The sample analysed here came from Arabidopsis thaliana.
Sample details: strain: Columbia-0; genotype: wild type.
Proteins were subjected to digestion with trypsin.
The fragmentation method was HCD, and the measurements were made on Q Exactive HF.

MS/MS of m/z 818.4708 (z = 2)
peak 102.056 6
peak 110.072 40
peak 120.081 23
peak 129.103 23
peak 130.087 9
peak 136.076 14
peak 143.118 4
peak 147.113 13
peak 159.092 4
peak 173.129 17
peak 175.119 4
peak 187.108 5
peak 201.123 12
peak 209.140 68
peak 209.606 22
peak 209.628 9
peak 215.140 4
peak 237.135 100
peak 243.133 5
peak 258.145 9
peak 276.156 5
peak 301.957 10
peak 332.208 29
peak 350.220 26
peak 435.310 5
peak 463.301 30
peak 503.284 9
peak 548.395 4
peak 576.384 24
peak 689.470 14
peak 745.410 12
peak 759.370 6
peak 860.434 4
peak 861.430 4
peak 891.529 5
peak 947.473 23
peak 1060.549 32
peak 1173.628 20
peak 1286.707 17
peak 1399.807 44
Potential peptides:
1. HVLLLISDLENIEK, probability 99%
Modifications: none
Molecular formula: C74H126N18O23
Cleavages seen: 10 of 13
Observed mass: 1634.927 Da
Order taken from the database: H1-V2, L9-E10, N11-I12
Identified fragments: {"imm(E)": 102.06, "imm(H)": 110.07, "y(1)-H2O": 129.10, "y(1)-NH3": 130.09, "y(1)": 147.11, "int(IS-CO)": 173.13, "int(IS)": 201.12, "a(2)": 209.14, "int(LE-CO)": 215.14, "b(2)": 237.14, "int(LE)": 243.13, "y(2)-H2O": 258.15, "y(2)": 276.16, "b(3)-H2O": 332.21, "b(3)": 350.22, "a(4)": 435.31, "b(4)": 463.30, "y(4)": 503.28, "a(5)": 548.40, "b(5)": 576.38, "b(6)": 689.47, "y(6)": 745.41, "y(7)": 860.43, "b(8)": 891.53, "y(8)": 947.47, "y(9)": 1060.55, "y(10)": 1173.63, "y(11)": 1286.71, "y(12)": 1399.81}